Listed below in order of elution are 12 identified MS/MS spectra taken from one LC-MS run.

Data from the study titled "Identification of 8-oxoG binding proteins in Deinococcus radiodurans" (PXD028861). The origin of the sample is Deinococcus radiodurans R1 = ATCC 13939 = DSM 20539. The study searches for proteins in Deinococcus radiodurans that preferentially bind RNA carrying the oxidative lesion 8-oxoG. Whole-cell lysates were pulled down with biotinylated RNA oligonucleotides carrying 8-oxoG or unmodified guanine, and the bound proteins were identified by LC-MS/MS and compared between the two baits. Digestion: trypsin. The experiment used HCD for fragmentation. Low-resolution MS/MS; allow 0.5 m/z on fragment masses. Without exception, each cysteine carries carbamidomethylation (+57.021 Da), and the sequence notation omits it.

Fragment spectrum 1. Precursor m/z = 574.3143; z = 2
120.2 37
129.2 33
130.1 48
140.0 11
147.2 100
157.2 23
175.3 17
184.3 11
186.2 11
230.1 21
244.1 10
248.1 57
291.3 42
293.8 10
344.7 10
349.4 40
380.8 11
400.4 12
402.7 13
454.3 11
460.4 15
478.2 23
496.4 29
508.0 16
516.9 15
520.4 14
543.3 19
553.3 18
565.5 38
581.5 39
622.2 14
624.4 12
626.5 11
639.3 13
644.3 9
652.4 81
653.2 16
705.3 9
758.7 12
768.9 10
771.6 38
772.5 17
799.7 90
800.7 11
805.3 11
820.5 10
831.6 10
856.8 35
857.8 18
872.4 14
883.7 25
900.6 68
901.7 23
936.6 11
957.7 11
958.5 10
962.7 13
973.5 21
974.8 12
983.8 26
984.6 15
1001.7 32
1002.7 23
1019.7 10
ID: RGPAQAAFTTK, probability 99%
Fragment annotation: F immonium 120.2 | a1 129.2 | y1 147.2 | a2 186.2 | y2 248.1 | b6^2 291.3 | y3 349.4 | y4 496.4 | parent-H2O^2 565.5 | b6 581.5 | b7 652.4 | b8 799.7 | b8+i 800.7 | y8-NH3 820.5 | b9-NH3 883.7 | b9 900.6 | b9+i 901.7 | b10-H2O 983.8 | b10 1001.7 | b10+i 1002.7

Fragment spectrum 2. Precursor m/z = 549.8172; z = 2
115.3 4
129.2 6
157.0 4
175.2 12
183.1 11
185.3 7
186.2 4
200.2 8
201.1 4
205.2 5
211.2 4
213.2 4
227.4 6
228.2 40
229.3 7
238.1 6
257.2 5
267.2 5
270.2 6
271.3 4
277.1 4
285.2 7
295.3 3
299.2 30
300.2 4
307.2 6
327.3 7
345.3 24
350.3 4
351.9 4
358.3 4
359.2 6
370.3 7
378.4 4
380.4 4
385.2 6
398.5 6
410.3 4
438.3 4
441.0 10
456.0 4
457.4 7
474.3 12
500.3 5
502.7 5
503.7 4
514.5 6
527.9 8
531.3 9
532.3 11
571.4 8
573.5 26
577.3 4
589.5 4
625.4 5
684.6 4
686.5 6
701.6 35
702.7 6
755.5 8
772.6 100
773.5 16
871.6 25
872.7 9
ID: GGLVAQVEGIR, probability 99%
Fragment annotation: y1 175.2 | a3 200.2 | b3 228.2 | a4 299.2 | y3 345.3 | a5 370.3 | b5-H2O 380.4 | b5 398.5 | y4 474.3 | y5 573.5 | b7 625.4 | y6 701.6 | y6+i 702.7 | y7-NH3 755.5 | y7 772.6 | y7+i 773.5 | y8 871.6 | y8+i 872.7

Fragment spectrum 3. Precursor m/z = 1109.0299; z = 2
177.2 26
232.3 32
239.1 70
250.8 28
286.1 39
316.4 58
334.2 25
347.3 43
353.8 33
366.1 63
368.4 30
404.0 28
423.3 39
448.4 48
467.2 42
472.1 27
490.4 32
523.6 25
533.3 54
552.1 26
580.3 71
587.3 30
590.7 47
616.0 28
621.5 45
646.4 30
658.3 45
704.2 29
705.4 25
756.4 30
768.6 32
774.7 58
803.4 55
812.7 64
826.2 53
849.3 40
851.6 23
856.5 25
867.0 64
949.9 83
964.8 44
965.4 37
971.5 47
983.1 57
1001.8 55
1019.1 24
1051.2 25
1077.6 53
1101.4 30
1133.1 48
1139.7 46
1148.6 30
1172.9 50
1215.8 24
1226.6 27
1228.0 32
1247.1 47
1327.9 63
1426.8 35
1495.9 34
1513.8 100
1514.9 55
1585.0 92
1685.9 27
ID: SGGNPYGASVTANGQPLLENDR, probability 90%
Fragment annotation: b4 316.4 | y4 533.3 | y5 646.4 | b8 704.2 | y7 856.5 | b14-H2O 1215.8 | y11 1226.6 | y12 1327.9 | y13 1426.8 | y14 1513.8 | y14+i 1514.9 | y15 1585.0

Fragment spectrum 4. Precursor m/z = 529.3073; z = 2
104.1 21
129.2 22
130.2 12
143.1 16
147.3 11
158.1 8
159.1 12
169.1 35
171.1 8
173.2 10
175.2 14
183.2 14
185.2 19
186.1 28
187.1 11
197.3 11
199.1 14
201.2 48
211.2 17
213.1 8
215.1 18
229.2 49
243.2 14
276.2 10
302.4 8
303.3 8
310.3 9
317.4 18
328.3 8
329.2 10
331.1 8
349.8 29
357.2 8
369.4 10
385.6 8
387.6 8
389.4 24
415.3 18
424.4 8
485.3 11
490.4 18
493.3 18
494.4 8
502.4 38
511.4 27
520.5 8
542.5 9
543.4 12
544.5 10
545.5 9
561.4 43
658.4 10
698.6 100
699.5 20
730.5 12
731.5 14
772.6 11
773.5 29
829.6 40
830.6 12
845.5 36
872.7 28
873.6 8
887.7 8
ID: EVMPVLLTR, probability 99%
Fragment annotation: M immonium 104.1 | y1-NH3 158.1 | y1 175.2 | a2 201.2 | b2-H2O 211.2 | b2 229.2 | y2 276.2 | y6^2 349.8 | y3 389.4 | y7^2 415.3 | y4 502.4 | parent-H2O^2 520.5 | y6 698.6 | y6+i 699.5 | y7 829.6 | y7+i 830.6

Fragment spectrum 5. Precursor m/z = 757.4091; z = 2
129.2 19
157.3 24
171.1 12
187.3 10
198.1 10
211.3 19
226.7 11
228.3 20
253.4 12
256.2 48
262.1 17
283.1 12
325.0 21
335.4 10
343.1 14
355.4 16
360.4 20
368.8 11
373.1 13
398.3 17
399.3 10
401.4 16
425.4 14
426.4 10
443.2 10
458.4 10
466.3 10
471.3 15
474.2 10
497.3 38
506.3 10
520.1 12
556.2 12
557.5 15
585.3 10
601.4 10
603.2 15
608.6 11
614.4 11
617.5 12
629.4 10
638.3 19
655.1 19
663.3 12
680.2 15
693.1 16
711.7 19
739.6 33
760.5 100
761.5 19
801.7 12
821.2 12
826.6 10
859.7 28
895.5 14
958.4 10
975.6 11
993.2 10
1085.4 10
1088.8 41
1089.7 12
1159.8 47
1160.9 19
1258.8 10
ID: GVVVANDVPGFVANR, probability 99%
Fragment annotation: a2 129.2 | b2 157.3 | a3 228.3 | b3 256.2 | b4 355.4 | y3 360.4 | a5 398.3 | b5 426.4 | y7 760.5 | y7+i 761.5 | y8 859.7 | y10 1088.8 | y10+i 1089.7 | y11 1159.8 | y11+i 1160.9 | y12 1258.8

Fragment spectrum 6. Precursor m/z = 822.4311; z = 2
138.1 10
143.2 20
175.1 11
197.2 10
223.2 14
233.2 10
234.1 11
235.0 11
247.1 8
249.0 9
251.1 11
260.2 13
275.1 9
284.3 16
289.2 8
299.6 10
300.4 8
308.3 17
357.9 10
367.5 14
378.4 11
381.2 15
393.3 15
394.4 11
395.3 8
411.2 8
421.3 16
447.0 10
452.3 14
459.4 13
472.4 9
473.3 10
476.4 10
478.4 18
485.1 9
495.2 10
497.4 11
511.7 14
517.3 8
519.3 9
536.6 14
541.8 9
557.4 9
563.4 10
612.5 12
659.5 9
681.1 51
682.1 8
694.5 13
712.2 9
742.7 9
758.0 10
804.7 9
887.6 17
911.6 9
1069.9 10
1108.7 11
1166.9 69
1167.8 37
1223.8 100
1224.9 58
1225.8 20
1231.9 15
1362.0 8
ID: AVLHGPGEAFEVVYR, probability 99%
Fragment annotation: a2 143.2 | y1 175.1 | b3 284.3 | a4 393.3 | b4 421.3 | b5 478.4 | y4 536.6 | b6-H2O 557.4 | y11^2 612.5 | y12^2 681.1 | y9 1069.9 | b11 1108.7 | y10 1166.9 | y10+i 1167.8 | y11 1223.8 | y11+i 1224.9

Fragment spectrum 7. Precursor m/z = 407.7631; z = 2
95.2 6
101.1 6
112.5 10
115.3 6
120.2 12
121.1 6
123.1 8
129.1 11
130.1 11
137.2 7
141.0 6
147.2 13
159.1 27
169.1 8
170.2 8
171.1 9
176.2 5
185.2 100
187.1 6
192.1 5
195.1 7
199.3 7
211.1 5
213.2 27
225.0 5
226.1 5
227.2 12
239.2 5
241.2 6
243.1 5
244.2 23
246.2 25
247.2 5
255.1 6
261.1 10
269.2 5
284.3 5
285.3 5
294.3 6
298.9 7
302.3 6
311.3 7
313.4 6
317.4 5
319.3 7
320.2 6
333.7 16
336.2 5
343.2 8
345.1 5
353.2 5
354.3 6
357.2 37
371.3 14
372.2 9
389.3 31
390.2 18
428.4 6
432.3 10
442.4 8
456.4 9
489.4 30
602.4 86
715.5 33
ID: VLLGWVK, probability 99%
Fragment annotation: y1-H2O 129.1 | y1-NH3 130.1 | y1 147.2 | W immonium 159.1 | a2 185.2 | b2-H2O 195.1 | b2 213.2 | y2 246.2 | y3 432.3 | y4 489.4 | y5 602.4 | y6 715.5

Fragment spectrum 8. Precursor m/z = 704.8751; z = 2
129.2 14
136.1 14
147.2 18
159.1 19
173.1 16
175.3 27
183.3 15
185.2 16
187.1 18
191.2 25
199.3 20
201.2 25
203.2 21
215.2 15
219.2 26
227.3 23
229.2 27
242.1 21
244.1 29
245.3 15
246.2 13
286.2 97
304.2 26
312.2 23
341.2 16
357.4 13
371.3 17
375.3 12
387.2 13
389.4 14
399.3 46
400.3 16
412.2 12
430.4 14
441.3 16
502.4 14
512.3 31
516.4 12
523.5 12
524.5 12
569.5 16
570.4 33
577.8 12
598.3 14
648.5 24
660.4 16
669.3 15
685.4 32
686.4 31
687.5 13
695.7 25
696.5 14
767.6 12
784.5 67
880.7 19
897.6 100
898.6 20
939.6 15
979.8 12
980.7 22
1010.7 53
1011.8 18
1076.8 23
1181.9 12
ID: DLGLIIVDEEHR, probability 85%; DLGLLIVDEEHR, probability 10%
I/L variants: identical fragment masses.
Fragment annotation under the best match: y1 175.3 | a2 201.2 | b2 229.2 | b3 286.2 | y2 312.2 | a4 371.3 | b4 399.3 | b4+i 400.3 | y3 441.3 | b5 512.3 | y4 570.4 | y5 685.4 | y6 784.5 | y7 897.6 | y7+i 898.6 | y8 1010.7 | y8+i 1011.8

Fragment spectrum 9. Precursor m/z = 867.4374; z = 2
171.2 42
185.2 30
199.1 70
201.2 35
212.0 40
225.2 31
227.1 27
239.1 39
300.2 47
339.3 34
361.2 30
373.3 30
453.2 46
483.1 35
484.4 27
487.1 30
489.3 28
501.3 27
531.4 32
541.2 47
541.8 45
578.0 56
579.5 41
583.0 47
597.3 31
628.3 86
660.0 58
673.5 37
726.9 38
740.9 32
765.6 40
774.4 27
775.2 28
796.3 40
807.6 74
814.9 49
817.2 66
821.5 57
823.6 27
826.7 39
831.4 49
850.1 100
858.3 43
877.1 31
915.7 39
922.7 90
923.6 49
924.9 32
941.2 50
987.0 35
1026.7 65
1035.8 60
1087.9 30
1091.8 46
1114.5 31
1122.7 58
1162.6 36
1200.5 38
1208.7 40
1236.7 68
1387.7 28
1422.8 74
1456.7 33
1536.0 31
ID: VVLGENSIDFEQVER, probability 99%
Fragment annotation: a2 171.2 | b2 199.1 | y4 531.4 | y6 807.6 | parent-H2O^2 858.3 | y7 922.7 | y7+i 923.6 | y8 1035.8 | y9 1122.7 | y10 1236.7 | y12 1422.8 | y13 1536.0

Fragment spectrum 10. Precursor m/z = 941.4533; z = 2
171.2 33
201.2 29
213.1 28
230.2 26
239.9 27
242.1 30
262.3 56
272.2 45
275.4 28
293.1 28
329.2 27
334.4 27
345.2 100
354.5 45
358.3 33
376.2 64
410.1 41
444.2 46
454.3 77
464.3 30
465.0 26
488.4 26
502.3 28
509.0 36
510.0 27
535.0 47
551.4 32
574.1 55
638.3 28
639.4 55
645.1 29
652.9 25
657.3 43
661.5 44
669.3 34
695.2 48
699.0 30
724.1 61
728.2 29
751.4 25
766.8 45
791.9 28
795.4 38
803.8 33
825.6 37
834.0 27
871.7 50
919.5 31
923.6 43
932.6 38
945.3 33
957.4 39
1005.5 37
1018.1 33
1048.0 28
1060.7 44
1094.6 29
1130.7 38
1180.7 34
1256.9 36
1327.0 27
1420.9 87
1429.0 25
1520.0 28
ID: NFTVDGETVGNMVAATAGK, probability 90%
Fragment annotation: b2 262.3 | y3 275.4 | y4 376.2 | b4-H2O 444.2 | y10 919.5 | parent-H2O^2 932.6 | y15 1420.9 | y16 1520.0

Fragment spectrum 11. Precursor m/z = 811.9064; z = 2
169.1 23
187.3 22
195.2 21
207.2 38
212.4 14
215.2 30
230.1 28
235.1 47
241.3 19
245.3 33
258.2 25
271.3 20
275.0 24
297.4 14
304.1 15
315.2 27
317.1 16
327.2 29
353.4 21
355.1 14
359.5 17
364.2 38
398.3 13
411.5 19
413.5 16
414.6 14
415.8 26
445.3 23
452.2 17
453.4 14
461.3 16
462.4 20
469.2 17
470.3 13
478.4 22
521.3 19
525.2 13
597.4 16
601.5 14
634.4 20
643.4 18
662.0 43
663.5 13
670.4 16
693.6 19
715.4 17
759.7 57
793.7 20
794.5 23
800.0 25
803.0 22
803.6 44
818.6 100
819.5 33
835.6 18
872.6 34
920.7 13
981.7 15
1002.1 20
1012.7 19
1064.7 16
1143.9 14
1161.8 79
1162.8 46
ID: QEGFPFVPSISADTK, probability 99%
Fragment annotation: a2 230.1 | b2-NH3 241.3 | b2 258.2 | b3 315.2 | b4-NH3 445.3 | b4 462.4 | y5 521.3 | y6 634.4 | parent-H2O^2 803.0 | y8 818.6 | y8+i 819.5 | y10 1064.7 | y11 1161.8 | y11+i 1162.8

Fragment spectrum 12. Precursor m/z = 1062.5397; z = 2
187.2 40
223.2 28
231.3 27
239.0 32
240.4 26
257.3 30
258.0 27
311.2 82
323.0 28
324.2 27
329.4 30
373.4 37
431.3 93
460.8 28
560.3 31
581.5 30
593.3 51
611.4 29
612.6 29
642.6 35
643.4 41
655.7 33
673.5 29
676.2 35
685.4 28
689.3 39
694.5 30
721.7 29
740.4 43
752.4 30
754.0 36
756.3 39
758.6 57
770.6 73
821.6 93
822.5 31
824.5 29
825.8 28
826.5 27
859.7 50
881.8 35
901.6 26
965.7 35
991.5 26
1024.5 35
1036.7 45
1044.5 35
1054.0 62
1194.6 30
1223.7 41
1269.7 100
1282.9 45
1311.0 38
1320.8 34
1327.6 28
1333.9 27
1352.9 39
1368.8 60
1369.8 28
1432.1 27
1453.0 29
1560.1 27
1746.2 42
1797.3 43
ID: QQASDLIVSFTLPQNSGYR, probability 90%
Fragment annotation: b2-NH3 240.4 | b2 257.3 | b3-NH3 311.2 | b6 643.4 | b7 756.3 | y7 821.6 | y7+i 822.5 | parent-H2O^2 1054.0 | y11 1269.7 | y12 1368.8 | y12+i 1369.8 | y16 1797.3